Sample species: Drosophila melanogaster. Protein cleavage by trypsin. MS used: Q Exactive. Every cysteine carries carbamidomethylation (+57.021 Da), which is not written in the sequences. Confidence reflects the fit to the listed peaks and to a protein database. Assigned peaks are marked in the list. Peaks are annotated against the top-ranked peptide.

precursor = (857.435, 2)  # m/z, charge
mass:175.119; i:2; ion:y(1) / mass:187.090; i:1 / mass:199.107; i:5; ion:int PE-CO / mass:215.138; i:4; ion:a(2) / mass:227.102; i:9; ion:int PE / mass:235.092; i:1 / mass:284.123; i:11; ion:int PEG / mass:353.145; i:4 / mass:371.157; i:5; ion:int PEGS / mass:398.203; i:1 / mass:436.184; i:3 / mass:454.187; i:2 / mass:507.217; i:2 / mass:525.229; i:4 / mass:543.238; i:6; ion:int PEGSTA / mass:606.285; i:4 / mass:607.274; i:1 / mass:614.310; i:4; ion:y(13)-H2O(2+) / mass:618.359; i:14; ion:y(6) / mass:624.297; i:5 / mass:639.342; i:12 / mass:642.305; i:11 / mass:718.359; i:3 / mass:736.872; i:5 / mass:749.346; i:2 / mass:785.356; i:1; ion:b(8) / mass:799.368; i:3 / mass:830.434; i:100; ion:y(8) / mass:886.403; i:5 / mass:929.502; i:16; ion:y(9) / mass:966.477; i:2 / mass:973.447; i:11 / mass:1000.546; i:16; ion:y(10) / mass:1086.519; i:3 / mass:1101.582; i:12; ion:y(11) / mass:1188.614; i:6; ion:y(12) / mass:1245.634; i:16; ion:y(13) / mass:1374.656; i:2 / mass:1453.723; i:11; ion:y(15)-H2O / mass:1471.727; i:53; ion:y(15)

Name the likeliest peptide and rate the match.
ELPEGSTAVPDAATTVR - very strong

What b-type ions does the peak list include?
b8.

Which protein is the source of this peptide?
Uncharacterized protein, isoform B (Dmel\CG9313, A0A0B4LG18), residues 723 to 739.